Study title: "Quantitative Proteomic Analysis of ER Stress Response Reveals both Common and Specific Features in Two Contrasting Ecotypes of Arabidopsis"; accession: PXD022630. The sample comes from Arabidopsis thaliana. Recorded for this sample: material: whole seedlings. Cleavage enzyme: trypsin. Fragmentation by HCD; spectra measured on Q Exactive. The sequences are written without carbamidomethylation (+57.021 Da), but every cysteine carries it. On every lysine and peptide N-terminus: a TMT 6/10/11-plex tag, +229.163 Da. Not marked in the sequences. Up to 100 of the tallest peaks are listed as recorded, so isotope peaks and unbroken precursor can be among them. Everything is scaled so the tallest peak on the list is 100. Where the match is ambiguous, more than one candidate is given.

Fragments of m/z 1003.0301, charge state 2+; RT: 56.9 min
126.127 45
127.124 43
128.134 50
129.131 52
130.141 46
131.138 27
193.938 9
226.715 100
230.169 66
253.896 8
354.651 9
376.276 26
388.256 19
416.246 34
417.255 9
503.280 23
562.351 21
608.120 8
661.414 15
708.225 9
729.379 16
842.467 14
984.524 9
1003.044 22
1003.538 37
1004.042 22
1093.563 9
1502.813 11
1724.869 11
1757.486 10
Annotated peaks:
376.276	y1 +K
562.351	y2 +W
661.414	y3 +V
1502.813	y11
416.246	b1 +W
503.280	b2 +S
729.379	b4 +PE
842.467	b5 +L
984.524	b7 +AA
388.256	a1
1003.044	parent 2+
230.169	cleaved tag
126.127	tag reporter
127.124	tag reporter
128.134	tag reporter
129.131	tag reporter
130.141	tag reporter
131.138	tag reporter
417.255	b1 iso1
1003.538	parent 2+ iso1
1004.042	parent 2+ iso2
Candidate sequences:
* WSPELAAACEVWK, probability 0.99
Modifications: only the fixed ones | Bonds covered: 8 of 12 | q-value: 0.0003 | Taxon: Arabidopsis thaliana | Residues whose order the peaks leave open: P3-E4, A8-E10